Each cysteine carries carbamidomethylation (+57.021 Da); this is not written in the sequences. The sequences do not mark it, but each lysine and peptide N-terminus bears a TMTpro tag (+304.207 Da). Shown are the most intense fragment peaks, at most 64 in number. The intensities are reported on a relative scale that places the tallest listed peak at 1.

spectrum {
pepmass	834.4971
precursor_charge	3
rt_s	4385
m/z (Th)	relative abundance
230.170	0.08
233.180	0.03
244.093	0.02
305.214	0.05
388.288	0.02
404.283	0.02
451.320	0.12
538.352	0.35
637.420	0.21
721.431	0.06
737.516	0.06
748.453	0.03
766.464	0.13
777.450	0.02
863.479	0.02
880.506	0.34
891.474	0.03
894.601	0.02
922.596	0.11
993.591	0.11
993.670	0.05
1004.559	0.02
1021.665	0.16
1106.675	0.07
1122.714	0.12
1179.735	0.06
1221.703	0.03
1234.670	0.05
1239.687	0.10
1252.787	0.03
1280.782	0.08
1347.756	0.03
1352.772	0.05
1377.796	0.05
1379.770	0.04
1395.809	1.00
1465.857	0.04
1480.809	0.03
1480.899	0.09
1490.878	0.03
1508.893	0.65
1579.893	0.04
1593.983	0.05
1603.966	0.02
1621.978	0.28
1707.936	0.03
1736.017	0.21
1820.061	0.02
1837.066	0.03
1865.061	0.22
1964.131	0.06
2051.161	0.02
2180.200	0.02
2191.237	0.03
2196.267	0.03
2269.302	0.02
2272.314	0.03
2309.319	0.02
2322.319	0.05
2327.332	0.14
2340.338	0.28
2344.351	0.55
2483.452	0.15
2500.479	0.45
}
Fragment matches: 1395.809 is b8; 1508.893 is b9; 538.352 is y2; 880.506 is y5; 1621.978 is b10; 1865.061 is b12; 637.420 is y3; 1736.017 is b11; 1021.665 is b4; 766.464 is y4; 451.320 is y1; 1122.714 is b5; 993.591 is y6; 922.596 is b3; 1480.899 is a9; 1280.782 is b7; 1106.675 is y7; 737.516 is b1; 1964.131 is b13; 1179.735 is b6; 1593.983 is a10; 993.670 is a4; 1377.796 is b8-H2O; 305.214 is whole tag; 1379.770 is y10; 1579.893 is y12; 1480.809 is y11; 1837.066 is a12; 748.453 is y4-H2O; 1221.703 is y8; 1252.787 is a7; 1707.936 is y13; 1490.878 is b9-H2O; 863.479 is y5-NH3; 244.093 is internal-NE; 894.601 is a3; 1603.966 is b10-H2O; 2051.161 is b14
Interpretation: KGQVTGTDLINEVSK
Match confidence: near certain
Other possibilities: none
Modified residues: only the fixed ones | Calculated monoisotopic mass: 2500.4682 Da | Precursor mass error: +0.5 ppm | Intensity explained: 68% | Backbone bonds with an ion: 14 of 14 | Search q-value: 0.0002 | Taxon: Rattus norvegicus

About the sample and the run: Biological source: Rattus norvegicus. The sample: material: hippocampus; time: young adult (8 weeks old at start); tmt mix: ethanol gavage and water gavage rats; fraction: 8. Proteins were proteolysed with trypsin. Measured on Q Exactive HF.